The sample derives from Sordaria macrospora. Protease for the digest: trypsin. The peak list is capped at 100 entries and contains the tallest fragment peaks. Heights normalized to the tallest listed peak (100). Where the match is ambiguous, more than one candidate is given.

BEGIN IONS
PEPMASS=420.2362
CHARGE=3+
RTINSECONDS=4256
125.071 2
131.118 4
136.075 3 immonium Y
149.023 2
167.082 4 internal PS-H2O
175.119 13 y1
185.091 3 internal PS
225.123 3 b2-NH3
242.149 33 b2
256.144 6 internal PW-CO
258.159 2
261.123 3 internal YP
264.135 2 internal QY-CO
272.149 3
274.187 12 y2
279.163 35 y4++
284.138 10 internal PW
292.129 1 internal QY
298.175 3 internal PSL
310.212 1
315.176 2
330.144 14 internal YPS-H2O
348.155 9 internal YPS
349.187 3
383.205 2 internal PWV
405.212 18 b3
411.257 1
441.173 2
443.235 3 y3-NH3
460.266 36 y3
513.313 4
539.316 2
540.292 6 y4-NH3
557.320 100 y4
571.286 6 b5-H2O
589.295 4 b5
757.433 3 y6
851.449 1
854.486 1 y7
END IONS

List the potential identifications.
LQYPSLPWVR
How sure: almost certain
Other candidates: n/a

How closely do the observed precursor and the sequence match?
A theoretical m/z of 420.2363 puts the error at -0.2 ppm.

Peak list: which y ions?
y1, y2, y3, y4, y6 and y7.

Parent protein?
MHD domain-containing protein (SMACR_05058, A0A8S8ZRV0), residues 423 to 432.